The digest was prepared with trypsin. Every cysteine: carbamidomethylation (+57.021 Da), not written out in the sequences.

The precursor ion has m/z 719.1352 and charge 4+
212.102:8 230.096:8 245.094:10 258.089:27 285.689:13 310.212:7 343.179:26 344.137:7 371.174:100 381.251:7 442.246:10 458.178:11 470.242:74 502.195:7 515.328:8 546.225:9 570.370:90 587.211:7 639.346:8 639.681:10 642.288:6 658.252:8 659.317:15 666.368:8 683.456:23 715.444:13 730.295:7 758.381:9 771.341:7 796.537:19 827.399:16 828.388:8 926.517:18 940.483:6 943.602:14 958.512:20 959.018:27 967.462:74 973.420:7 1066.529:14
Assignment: NPNGYLVSIPM(ox)QELDDKFIIPGLKR
Match probability: 0.90
Elemental formula: C130H209N33O38S | Theoretical neutral mass: 2872.5157 Da | Intensity explained: 38% | Observed mass: 2872.512 Da
Interpreted peaks: 570.370 is y5, 285.689 is y5^2, 683.456 is y6, 796.537 is y7, 943.602 is y8, 639.346 is y16^3, 212.102 is b2, 546.225 is b5, 659.317 is b6, 758.381 is b7, 642.288 is b6-NH3, 827.399 is b8-H2O, 828.388 is b8-NH3, 940.483 is b9-H2O, 958.512 is parent^3, 381.251 is int. IIPG, 502.195 is int. PM(ox)QE, 639.681 is y16^3+i